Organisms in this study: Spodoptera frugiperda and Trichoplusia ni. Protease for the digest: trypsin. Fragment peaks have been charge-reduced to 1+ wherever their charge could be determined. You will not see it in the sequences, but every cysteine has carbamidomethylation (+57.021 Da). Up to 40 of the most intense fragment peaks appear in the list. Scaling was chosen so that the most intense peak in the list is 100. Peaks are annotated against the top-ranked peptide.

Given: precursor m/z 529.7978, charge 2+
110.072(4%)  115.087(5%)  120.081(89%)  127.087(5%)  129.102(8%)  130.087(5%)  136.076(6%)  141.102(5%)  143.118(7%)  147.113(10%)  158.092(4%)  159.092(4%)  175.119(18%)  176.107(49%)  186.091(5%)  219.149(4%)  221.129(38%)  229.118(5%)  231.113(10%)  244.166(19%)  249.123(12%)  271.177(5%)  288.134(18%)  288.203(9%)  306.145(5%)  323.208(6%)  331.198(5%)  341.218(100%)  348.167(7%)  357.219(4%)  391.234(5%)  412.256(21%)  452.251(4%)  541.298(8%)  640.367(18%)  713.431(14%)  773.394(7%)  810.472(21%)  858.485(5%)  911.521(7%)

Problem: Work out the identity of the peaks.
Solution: y1 +K at 147.113, y2 +P at 244.166, y3 +P at 341.218, y4 +A at 412.256, y5 +E at 541.298, y6 +V at 640.367, y8 +GI at 810.472, y9 +T at 911.521, b2 +FT at 249.123, b3 +G at 306.145, y1-H2O at 129.102, y1-NH3 at 130.087, y3-H2O at 323.208, b2-H2O at 231.113, b3-H2O at 288.134, a2 at 221.129, internal VE at 229.118, immonium F at 120.081

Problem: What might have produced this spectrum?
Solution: FTGIVEAPPK
Assignment confidence: 99%

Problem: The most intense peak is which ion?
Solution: m/z 341.218: y3, the last 3 residues (PPK), charge 1+.

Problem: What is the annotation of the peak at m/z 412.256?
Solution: The annotation at m/z 412.256 is y4, which stands for the last 4 residues (APPK), charge 1+.

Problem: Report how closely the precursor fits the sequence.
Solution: The m/z calculates to 529.7977, so the error is +0.2 ppm.